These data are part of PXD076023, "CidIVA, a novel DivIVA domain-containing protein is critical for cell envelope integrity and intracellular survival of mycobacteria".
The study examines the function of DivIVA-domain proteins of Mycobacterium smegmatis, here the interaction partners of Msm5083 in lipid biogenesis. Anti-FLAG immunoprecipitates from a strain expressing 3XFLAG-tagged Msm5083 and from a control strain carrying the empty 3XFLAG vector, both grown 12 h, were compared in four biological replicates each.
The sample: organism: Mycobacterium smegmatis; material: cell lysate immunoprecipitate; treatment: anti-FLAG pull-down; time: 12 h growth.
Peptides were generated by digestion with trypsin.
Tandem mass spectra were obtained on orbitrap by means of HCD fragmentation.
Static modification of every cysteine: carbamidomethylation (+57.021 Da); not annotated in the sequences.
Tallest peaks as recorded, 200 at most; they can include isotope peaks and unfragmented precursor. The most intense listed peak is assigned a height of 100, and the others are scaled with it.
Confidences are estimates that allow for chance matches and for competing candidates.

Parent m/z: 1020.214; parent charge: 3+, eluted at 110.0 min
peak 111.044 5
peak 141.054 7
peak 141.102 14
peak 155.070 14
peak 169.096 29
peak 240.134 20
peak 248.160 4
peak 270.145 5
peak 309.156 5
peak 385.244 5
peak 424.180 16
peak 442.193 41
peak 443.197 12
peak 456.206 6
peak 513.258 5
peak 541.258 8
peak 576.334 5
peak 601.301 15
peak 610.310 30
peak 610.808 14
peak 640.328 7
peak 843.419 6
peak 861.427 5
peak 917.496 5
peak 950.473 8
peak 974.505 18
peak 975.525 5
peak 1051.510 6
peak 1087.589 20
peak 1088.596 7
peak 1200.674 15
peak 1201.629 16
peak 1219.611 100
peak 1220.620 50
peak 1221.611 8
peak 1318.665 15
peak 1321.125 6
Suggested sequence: LGLTFDDVLLLPAASDVVPATADTSSQLTK
Confidence in the match: 0.90
PTMs: none | Elemental formula: C136H224N32O47 | Monoisotopic mass: 3057.6122 Da | Bond coverage: 11 of 29 | Measured neutral mass: 3057.620 Da | Termini: one end was not made by the enzyme | Order not shown by the fragments: L1-T4, F5-V8, P12-V17, P19-A20, A22-S25, S26-L28, T29-K30
Peaks accounted for: 141.102 (int PA-CO) | 169.096 (int PA) | 240.134 (int PAA) | 248.160 (y2) | 270.145 (int PAT) | 385.244 (b4) | 442.193 (int PAASD) | 443.197 (int PAASD iso1) | 456.206 (int PATAD) | 541.258 (int PAASDV) | 576.334 (y5) | 601.301 (y12-H2O²⁺) | 610.310 (y12²⁺) | 610.808 (y12²⁺ iso1) | 843.419 (b8-H2O) | 861.427 (b8) | 950.473 (y9) | 974.505 (b9) | 1051.510 (y10) | 1087.589 (b10) | 1088.596 (b10 iso1) | 1200.674 (b11) | 1201.629 (y12-H2O) | 1219.611 (y12) | 1220.620 (y12 iso1) | 1318.665 (y13)